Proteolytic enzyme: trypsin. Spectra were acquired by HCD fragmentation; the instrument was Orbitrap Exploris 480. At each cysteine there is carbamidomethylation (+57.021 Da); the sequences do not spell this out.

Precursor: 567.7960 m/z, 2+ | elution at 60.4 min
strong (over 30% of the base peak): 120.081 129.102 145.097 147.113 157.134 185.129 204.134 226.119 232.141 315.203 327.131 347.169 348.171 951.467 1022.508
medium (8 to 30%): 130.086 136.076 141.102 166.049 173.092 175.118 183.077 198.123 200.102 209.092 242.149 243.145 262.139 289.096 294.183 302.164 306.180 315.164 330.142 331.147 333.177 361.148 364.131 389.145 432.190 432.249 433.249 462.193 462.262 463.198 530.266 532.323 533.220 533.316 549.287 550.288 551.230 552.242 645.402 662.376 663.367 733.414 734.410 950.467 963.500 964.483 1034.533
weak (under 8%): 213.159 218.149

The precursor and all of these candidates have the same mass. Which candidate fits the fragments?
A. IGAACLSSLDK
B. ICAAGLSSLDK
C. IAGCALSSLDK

C. Series b and y, matched ions: 7 for A, 5 for B and 9 for C.

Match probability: 0.99
Identified fragments: 129.102 -> y1-H2O, 130.086 -> y1-NH3, 147.113 -> y1, 157.134 -> a2, 185.129 -> b2, 242.149 -> b3, 262.139 -> y2, 462.262 -> y4, 549.287 -> y5, 662.376 -> y6, 733.414 -> y7, 950.467 -> y9